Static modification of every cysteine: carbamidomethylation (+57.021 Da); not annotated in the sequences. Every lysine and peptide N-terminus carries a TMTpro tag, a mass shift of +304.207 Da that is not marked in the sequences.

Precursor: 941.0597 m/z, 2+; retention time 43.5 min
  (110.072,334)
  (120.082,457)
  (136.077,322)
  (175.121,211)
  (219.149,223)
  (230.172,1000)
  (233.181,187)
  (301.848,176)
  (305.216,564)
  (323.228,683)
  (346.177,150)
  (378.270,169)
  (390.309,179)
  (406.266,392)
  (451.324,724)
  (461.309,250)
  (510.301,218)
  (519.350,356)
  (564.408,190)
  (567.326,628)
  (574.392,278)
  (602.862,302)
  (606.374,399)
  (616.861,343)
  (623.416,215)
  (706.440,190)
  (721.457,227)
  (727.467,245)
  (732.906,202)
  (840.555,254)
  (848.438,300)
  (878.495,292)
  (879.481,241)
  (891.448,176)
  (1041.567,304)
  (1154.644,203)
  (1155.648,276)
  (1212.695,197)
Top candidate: TLSQGSYLYLK - very strong
Calculated monoisotopic mass: 1880.0904 Da
Mass error: +7.7 ppm
Cleavages seen: 8 of 10
Neutral mass: 1880.105 Da
Order not shown by the fragments: Q4-S6
Fragment ions:
mz,ion
136.077,imm(Y)
305.216,whole tag
378.270,a1
406.266,b1
451.324,y1
519.350,b2
564.408,y2
606.374,b3
727.467,y3
840.555,y4
878.495,b6
1041.567,b7
1154.644,b8
1155.648,b8 iso1

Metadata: Source organism: Mus musculus. Sample details: material: medial prefrontal cortex. The peptides come from proteins digested with trypsin. MS/MS acquired on Orbitrap Fusion Lumos.